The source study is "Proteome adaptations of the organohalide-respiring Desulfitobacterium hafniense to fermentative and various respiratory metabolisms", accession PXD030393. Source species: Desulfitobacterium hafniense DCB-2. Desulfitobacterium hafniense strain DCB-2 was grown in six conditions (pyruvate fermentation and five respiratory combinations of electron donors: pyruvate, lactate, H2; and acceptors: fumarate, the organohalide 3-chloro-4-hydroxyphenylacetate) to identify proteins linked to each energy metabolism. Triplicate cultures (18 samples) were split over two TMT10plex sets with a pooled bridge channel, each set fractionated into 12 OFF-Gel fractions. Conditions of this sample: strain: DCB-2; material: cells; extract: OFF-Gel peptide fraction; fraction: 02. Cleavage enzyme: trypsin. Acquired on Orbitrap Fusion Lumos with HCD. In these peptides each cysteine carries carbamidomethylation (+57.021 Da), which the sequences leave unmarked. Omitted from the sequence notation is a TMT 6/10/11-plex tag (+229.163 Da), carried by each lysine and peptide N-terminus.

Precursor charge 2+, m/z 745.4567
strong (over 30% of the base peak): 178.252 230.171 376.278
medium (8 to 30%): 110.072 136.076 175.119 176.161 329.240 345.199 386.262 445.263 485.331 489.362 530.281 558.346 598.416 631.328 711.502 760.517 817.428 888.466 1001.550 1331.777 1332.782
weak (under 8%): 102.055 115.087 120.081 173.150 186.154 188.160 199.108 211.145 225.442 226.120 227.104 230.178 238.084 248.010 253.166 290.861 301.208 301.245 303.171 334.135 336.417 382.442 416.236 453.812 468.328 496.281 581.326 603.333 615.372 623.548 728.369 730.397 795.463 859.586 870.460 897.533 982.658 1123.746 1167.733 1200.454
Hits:
1. DANTVSALIK, probability 99%
Modifications: only the fixed ones; Formula: C60[13C]8H118N14[15N]2O20; Calculated mass: 1488.8917 Da; Intensity explained: 37%; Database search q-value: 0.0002; Protein match: Prokaryotic membrane lipoprotein lipid attachment site profile (Dhaf_0273, B8G0S2); Residues: 289-298; Stretches of unproven order: none
Annotation:
ion	m/z
whole tag	230.171
b1	345.199
y1	376.278
b2	416.236
y2	489.362
b3	530.281
a4	603.333
b4	631.328
b5	730.397
y5	760.517
b6	817.428
y6	859.586
b7-H2O	870.460
b7	888.466
b8	1001.550